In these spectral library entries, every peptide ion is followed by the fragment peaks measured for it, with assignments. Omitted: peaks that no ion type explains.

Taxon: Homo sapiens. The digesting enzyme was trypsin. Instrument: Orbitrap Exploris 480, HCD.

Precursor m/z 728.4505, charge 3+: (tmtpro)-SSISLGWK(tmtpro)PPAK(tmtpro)
159.09;7.12 (Imm-W)
305.21;28.78 (tag ion)
358.74;5.87 (y4++)
392.25;9.61 (b1)
451.32;19.23 (y1)
479.28;11.02 (b2)
522.36;8.61 (y2)
564.37;6.45 (a3)
592.36;11.46 (b3)
619.41;31.05 (y3)
676.41;5.70 (internal GWK(tmtpro))
679.39;16.06 (b4)
716.46;100.00 (y4)
734.44;15.82 (b8++)
792.48;9.52 (b5)
849.50;19.49 (b6)
1007.58;9.33 (a7)
1035.58;9.03 (b7)
Posterior probability: 99%

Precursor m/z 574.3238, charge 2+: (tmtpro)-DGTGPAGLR
112.09;6.47 (Imm-R-NH3)
158.09;14.03 (y1-NH3)
175.12;46.38 (y1)
226.12;6.81 (internal GPA)
305.21;7.41 (tag ion)
328.20;5.92 (y3-NH3)
420.24;11.00 (b1)
496.29;6.84 (y5-NH3)
513.31;5.26 (y5)
553.31;9.38 (y6-NH3)
570.34;8.08 (y6)
578.31;5.66 (b3)
635.33;26.19 (b4)
711.38;6.15 (y8-NH3)
728.41;100.00 (y8)
775.43;4.47 (a6)
803.42;6.36 (b6)
860.44;11.75 (b7)
Posterior probability: 99%

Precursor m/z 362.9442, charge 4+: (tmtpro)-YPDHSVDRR
110.07;100.00 (Imm-H)
112.09;17.76 (Imm-R-NH3)
136.08;43.14 (Imm-Y)
157.11;5.60 (y1-H2O)
158.09;15.13 (y1-NH3)
166.11;6.88 (y2++)
175.12;75.65 (y1)
305.21;32.95 (tag ion)
331.22;5.54 (y2)
385.21;8.30 (y6++)
440.28;8.85 (a1)
468.28;14.93 (b1)
Posterior probability: 95%

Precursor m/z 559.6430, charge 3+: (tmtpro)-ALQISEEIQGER
158.09;14.76 (y1-NH3)
175.12;44.75 (y1)
183.11;10.11 (internal IS-H2O)
189.09;10.34 (internal SE-CO)
201.12;9.77 (internal IS)
217.08;16.69 (internal SE)
242.15;9.39 (internal LQ)
305.21;31.20 (tag ion)
346.12;16.19 (internal SEE)
348.26;16.15 (a1)
361.18;25.51 (y3)
376.25;100.00 (b1)
461.34;9.79 (a2)
472.21;10.80 (y4-NH3)
489.24;27.15 (y4)
489.34;93.03 (b2)
589.40;13.83 (a3)
602.33;33.57 (y5)
617.39;99.05 (b3)
731.37;25.72 (y6)
860.41;23.75 (y7)
947.44;51.43 (y8)
1060.53;12.57 (y9)
Posterior probability: 99%

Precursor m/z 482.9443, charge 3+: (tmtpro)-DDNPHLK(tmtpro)
110.07;63.41 (Imm-H)
207.12;15.09 (internal PH-CO)
235.12;19.21 (internal PH)
305.21;13.38 (tag ion)
351.23;10.98 (y3++)
399.76;4.97 (y4++)
420.24;9.88 (b1)
451.32;43.90 (y1)
535.27;40.41 (b2)
564.40;40.56 (y2)
621.32;10.37 (a3)
649.31;100.00 (b3)
701.46;10.85 (y3)
746.36;4.23 (b4)
798.51;4.52 (y4)
Posterior probability: 99%